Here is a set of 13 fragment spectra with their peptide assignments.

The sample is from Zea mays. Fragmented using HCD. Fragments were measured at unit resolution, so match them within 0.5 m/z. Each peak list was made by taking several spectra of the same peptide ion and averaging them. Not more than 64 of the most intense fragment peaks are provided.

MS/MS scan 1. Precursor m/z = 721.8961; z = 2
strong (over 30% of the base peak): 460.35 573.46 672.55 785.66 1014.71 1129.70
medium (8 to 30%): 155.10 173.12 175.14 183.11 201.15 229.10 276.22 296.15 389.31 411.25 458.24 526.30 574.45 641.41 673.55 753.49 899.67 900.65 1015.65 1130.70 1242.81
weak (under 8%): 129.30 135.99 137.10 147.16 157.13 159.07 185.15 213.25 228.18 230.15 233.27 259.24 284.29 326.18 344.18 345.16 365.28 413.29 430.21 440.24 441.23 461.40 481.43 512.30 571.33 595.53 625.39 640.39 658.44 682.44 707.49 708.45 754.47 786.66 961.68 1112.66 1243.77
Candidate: EALDDNIVLALTR [very strong]
Fragment matches:
y1-H2O	157.13
a2	173.12
y1	175.14
b2-H2O	183.11
b2	201.15
y2-NH3	259.24
y2	276.22
b3-H2O	296.15
y3	389.31
b4-H2O	411.25
y4	460.35
y4+i	461.40
b5-H2O	526.30
y5	573.46
y5+i	574.45
b6-H2O	640.39
b6-NH3	641.41
b6	658.44
y6	672.55
y6+i	673.55
b7-H2O	753.49
y7	785.66
y7+i	786.66
y8	899.67
y8+i	900.65
y9	1014.71
y9+i	1015.65
y10-NH3	1112.66
y10	1129.70
y10+i	1130.70
y11	1242.81
y11+i	1243.77

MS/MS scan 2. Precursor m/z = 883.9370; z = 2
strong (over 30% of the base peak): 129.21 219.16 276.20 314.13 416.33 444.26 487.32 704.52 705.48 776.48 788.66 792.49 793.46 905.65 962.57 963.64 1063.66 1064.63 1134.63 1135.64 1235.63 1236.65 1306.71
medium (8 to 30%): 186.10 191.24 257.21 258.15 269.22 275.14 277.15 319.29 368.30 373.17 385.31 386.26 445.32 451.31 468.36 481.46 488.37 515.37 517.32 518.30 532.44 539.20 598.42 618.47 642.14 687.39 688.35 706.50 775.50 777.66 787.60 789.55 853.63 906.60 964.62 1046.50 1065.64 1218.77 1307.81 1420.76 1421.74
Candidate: FAGANATATGLSSTNQQK [very strong]
Fragment matches:
y1-H2O	129.21
a2	191.24
b2	219.16
y2-H2O	257.21
b3-H2O or y2-NH3	258.15
y2	275.14
b3	276.20
a4	319.29
y3-H2O	385.31
b5-NH3	444.26
b6-NH3	515.37
y4	517.32
b6 or y10^2	532.44
y5	618.47
b8-NH3 or y6-H2O	687.39
b8	704.52
y6	705.48
y6+i	706.50
y7	792.49
y7+i	793.46
y8	905.65
y8+i	906.60
y9	962.57
y9+i	963.64
y10-NH3	1046.50
y10	1063.66
y10+i	1064.63
y11	1134.63
y11+i	1135.64
y12-NH3	1218.77
y12	1235.63
y12+i	1236.65
y13	1306.71
y13+i	1307.81
y14	1420.76
y14+i	1421.74

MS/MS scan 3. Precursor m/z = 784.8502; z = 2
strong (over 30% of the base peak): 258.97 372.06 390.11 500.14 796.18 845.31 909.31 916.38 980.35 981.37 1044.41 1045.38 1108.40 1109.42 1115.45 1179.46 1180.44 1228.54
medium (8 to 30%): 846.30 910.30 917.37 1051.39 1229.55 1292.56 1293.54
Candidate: EM[Oxidation]LAGAALM[Oxidation]DEETR [very strong]
Fragment matches:
b2-H2O	258.97
b3-H2O	372.06
b3	390.11
b5-H2O	500.14
y6	796.18
y7	909.31
y7+i	910.30
y8	980.35
y8+i	981.37
y9	1051.39
y10	1108.40
y10+i	1109.42
y11	1179.46
y11+i	1180.44
y12	1292.56

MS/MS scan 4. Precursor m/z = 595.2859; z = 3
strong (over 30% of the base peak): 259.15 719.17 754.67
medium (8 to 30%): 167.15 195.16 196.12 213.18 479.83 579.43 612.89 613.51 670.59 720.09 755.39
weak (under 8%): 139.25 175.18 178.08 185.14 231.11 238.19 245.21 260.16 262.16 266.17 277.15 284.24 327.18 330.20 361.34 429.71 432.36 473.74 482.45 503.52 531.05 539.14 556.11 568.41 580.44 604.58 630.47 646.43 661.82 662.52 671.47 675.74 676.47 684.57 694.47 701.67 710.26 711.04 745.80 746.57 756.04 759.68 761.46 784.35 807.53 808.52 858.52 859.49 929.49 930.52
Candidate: EM[Oxidation]APDNFRLDFAVSR [very strong]
Fragment matches:
y1	175.18
y2-NH3	245.21
b2-H2O	259.15
y2	262.16
b2	277.15
b3-H2O	330.20
y3	361.34
y4	432.36
y12^3	479.83
y8^2	482.45
y9^2	556.11
y5	579.43
y5+i	580.44
y10^2	612.89
y11^2	670.59
y6	694.47
y12^2	719.17
y13^2	754.67
y7	807.53
y7+i	808.52

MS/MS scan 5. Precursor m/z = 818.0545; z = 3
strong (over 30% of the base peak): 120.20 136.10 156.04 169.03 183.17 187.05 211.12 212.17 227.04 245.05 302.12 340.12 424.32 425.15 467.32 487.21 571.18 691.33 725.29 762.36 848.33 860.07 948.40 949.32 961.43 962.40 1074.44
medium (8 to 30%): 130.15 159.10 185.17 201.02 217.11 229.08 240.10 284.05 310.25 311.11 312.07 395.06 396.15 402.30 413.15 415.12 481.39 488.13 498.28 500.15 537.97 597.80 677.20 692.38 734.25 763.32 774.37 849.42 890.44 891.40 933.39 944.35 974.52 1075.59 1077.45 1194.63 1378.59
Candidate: APAAIM[Oxidation]YNILGEDEGEAGFFLAH [very strong]
Fragment matches:
Imm-F	120.20
Imm-Y	136.10
y1	156.04
b2	169.03
y2	227.04
b3	240.10
b4	311.11
y3	340.12
b5	424.32
b9^2	481.39
y4	487.21
b10^2	537.97
b6	571.18
y6	691.33
y6+i	692.38
b7	734.25
y7	762.36
y7+i	763.32
b8	848.33
b8+i	849.42
y16^2	860.07
y8	891.40
a9	933.39
b9-NH3	944.35
y9	948.40
b9	961.43
b9+i	962.40
b19-H2O^2	974.52
b10	1074.44
b10+i	1075.59
y10	1077.45
y13	1378.59

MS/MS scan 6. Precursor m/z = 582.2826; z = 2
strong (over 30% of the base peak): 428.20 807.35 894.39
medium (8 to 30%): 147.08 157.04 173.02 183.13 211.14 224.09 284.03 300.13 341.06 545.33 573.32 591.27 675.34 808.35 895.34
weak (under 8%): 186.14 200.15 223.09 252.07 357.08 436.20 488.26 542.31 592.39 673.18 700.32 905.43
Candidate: DGPSDTYPLAK [very strong]
Fragment matches:
y1	147.08
b2	173.02
y2-H2O	200.15
b3-H2O	252.07
b4	357.08
y4	428.20
y5	591.27
y5+i	592.39
y6-NH3	675.34
y7	807.35
y7+i	808.35
y8	894.39
y8+i	895.34

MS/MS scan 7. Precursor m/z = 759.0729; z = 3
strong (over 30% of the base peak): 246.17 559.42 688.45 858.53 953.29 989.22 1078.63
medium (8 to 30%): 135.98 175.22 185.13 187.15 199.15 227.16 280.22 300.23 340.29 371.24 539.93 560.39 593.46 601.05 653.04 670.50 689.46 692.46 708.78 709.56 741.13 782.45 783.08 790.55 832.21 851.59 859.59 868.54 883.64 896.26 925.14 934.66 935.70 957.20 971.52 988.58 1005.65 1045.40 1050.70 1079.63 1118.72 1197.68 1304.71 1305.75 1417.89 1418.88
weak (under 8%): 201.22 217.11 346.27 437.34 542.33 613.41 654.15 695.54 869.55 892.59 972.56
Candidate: ADLANQVRPLPELVAEPTDAR [very strong]
Fragment matches:
y1	175.22
b2	187.15
y2	246.17
y5^2	280.22
b3	300.23
b4	371.24
b10^2	539.93
y5	559.42
y5+i	560.39
b6	613.41
b12^2	653.04
y6	688.45
y6+i	689.46
b13^2	709.56
y14^2	782.45
y15^2	832.21
b8-NH3	851.59
y8	858.53
y8+i	859.59
b8	868.54
b8+i	869.55
y16^2	896.26
y17^2	953.29
y9	971.52
y9+i	972.56
y18^2	988.58
y19^2	1045.40
b10	1078.63
b10+i	1079.63
y11	1197.68
b12	1304.71
b12+i	1305.75
b13	1417.89
b13+i	1418.88

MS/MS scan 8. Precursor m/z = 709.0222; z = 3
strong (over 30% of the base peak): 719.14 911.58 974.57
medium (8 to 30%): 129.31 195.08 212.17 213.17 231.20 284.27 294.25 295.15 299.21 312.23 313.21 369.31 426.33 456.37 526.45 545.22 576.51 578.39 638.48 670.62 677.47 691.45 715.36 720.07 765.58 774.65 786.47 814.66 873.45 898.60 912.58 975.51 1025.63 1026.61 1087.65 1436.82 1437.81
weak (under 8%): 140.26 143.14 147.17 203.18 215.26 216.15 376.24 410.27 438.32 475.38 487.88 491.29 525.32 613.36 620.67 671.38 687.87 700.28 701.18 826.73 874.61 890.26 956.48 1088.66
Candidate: ETVGSSQPNSINPHTTSQLK [very strong]
Fragment matches:
y1-H2O	129.31
y1	147.17
a2	203.18
b2-H2O	213.17
b2	231.20
b3-H2O	312.23
b4-H2O	369.31
b5-H2O or y8^2	456.37
y4	475.38
y5	576.51
y11^2	613.36
y12^2	670.62
y6	677.47
y13^2	719.14
b8	786.47
y7	814.66
y15^2	826.73
y17^2	898.60
y8	911.58
y8+i	912.58
y9	1025.63
y9+i	1026.61
y13	1436.82
y13+i	1437.81

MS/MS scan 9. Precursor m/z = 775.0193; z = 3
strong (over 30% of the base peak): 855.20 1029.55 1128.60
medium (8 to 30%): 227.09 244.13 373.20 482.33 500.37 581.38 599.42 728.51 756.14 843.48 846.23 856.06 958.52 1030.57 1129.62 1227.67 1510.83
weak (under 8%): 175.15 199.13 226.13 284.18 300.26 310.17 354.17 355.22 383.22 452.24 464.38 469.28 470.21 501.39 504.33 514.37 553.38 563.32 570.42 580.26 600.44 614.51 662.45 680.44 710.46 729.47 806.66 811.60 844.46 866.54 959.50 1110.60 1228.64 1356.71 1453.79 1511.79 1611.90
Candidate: DQEGGQPTGPEVVADDEVTSHR [very strong]
Fragment matches:
y1	175.15
b2-H2O	226.13
b2-NH3	227.09
b2	244.13
y5^2	300.26
b3-H2O	355.22
b3	373.20
b5-H2O	469.28
y4-H2O	482.33
y4	500.37
y4+i	501.39
y5-H2O	581.38
y5	599.42
y5+i	600.44
y11^2	614.51
y6-H2O	710.46
y6	728.51
y6+i	729.47
y14^2	756.14
y15^2	806.66
y7	843.48
y7+i	844.46
y16-H2O^2	846.23
y16^2	855.20
y8	958.52
y8+i	959.50
y9	1029.55
y9+i	1030.57
y10-H2O	1110.60
y10	1128.60
y10+i	1129.62
y11	1227.67
y11+i	1228.64
y12	1356.71
y13	1453.79
y14	1510.83
y14+i	1511.79
y15	1611.90

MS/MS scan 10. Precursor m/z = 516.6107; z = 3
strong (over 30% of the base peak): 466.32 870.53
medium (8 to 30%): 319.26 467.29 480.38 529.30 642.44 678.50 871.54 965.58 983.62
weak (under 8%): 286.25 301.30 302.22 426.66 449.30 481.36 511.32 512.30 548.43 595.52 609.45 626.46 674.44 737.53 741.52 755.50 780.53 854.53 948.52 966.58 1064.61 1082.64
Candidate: EVLREQDLVFSGR [strong]
Fragment matches:
y3-NH3	302.22
y3	319.26
y4-NH3	449.30
y4	466.32
y4+i	467.29
b4-H2O	480.38
y5-NH3	548.43
b5-H2O	609.45
y6	678.50
b6-H2O	737.53
b6	755.50
b7	870.53
b7+i	871.54
b8-H2O	965.58
b8	983.62
b9-H2O	1064.61
b9	1082.64

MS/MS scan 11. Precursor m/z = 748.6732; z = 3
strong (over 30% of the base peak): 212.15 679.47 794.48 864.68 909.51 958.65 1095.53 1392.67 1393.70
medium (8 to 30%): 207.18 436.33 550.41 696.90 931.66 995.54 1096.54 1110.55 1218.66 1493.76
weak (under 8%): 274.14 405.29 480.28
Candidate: AASVSTPHTPAEADDDEDIFR [strong]
Fragment matches:
b3-H2O	212.15
y4	550.41
y5	679.47
y12^2	696.90
y6	794.48
y15^2	864.68
y7	909.51
b10-H2O	931.66
y17^2	958.65
y9	1095.53
y9+i	1096.54
y12	1392.67
y12+i	1393.70
y13	1493.76

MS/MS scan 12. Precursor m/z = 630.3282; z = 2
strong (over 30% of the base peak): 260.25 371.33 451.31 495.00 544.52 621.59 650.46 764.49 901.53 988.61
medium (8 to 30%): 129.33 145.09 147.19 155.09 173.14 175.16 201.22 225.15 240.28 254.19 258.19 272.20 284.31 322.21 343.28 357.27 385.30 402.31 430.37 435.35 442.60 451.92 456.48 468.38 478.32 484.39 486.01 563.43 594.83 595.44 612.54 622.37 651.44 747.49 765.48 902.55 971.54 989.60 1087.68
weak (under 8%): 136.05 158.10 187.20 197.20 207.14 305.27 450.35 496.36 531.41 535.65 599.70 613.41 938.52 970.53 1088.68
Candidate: ATVSHNSQLFR [very strong]
Fragment matches:
a2	145.09
b2-H2O	155.09
y1-NH3	158.10
b2	173.14
y1	175.16
b3-H2O	254.19
b3	272.20
y2-NH3	305.27
y2	322.21
y3	435.35
y7^2	451.31
b5-H2O	478.32
y8^2	495.00
b5	496.36
y9^2	544.52
y4	563.43
y10^2	594.83
parent-H2O^2	621.59
y5	650.46
y5+i	651.44
y6-NH3	747.49
y6	764.49
y6+i	765.48
y7	901.53
y7+i	902.55
b9	938.52
y8-H2O	970.53
y8-NH3	971.54
y8	988.61
y8+i	989.60
y9	1087.68
y9+i	1088.68

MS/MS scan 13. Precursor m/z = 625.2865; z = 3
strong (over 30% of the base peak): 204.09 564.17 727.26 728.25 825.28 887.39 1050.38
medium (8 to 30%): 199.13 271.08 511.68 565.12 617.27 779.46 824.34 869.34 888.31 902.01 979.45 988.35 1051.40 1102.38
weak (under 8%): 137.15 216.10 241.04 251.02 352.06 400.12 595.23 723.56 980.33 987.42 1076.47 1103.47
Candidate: AGGLESEKDYPYTGSDGK [strong]
Fragment matches:
y2	204.09
a4	271.08
a5	400.12
y6	564.17
y6+i	565.12
y7	727.26
y7+i	728.25
y14-H2O^2	779.46
y8	824.34
b9-H2O	869.34
b9	887.39
b9+i	888.31
y17^2	902.01
y9	987.42
b10	1050.38
b10+i	1051.40
y10	1102.38
y10+i	1103.47